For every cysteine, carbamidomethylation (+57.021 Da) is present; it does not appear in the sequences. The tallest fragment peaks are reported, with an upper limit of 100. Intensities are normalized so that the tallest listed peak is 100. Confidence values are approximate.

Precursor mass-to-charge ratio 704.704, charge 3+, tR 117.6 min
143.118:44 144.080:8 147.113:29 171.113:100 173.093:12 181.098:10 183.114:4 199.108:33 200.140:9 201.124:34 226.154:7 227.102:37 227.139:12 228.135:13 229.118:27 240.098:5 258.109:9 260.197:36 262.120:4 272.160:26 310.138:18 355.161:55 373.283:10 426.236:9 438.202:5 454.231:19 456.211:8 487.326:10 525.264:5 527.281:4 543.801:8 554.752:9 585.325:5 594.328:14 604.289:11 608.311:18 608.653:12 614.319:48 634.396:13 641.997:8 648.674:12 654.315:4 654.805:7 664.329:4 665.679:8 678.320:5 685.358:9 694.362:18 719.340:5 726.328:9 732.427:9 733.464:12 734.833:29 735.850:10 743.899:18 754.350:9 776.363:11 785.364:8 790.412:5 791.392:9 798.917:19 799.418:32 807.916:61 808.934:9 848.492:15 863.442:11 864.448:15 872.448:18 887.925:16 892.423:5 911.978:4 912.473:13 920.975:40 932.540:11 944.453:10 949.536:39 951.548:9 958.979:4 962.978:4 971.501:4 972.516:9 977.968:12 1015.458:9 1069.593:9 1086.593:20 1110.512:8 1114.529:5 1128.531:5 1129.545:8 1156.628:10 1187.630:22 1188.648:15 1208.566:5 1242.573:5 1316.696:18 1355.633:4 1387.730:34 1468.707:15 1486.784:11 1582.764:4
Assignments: 147.113 y1 +K; 260.197 y2 +L; 373.283 y3 +I; 487.326 y4 +N; 634.396 y5 +F; 733.464 y6 +V; 848.492 y7 +D; 949.536 y8 +T; 1086.593 y9 +H; 543.801 y9++; 1187.630 y10 +T; 594.328 y10++; 1316.696 y11 +E; 1387.730 y12 +A; 694.362 y12++; 1486.784 y13 +V; 743.899 y13++; 807.916 y14++ +Q; 872.448 y15++ +E; 920.975 y16++ +P; 614.319 y16+++; 971.501 y17++ +T; 171.113 b2 +VA; 272.160 b3 +T; 585.325 y10-H2O++; 685.358 y12-H2O++; 798.917 y14-H2O++; 799.418 y14-NH3++; 863.442 y15-H2O++; 911.978 y16-H2O++; 912.473 y16-NH3++; 962.978 y17-NH3++; 608.311 b6-H2O; 143.118 a2; 173.093 internal AT; 181.098 internal TP-H2O; 199.108 internal TP; 200.140 internal QV-CO; 227.102 internal PE; 228.135 internal QV; 240.098 internal EQ-H2O; 258.109 internal EQ; 262.120 internal FN; 355.161 internal PEQ; 454.231 internal PEQV; 456.211 internal TPEQ; 525.264 internal PEQVA; 654.315 internal PEQVAE
Rank 1: VATPEQVAETHTDVFNILK
Chance of being right: 0.99
Modifications: none
Theoretical neutral mass: 2111.0899 Da
Backbone bonds with an ion: 17 of 18
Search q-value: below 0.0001
Source protein: Triosephosphate isomerase (tpiA, Q6MP18)
Residues: 173-191
Taxon: Bdellovibrio bacteriovorus
Observed mass: 2111.090 Da
Residues whose order the peaks leave open: V1-A2

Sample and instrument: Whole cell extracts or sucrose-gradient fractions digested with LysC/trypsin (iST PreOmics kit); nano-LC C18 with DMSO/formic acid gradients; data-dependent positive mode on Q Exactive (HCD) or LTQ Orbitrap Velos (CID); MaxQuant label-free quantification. Recorded for this sample: organism: Bdellovibrio bacteriovorus; material: cells; extract: whole cell extract; method: Q Exactive, HCD, 120 min gradient. Peptides were generated by digestion with trypsin. Fragmentation mode: HCD.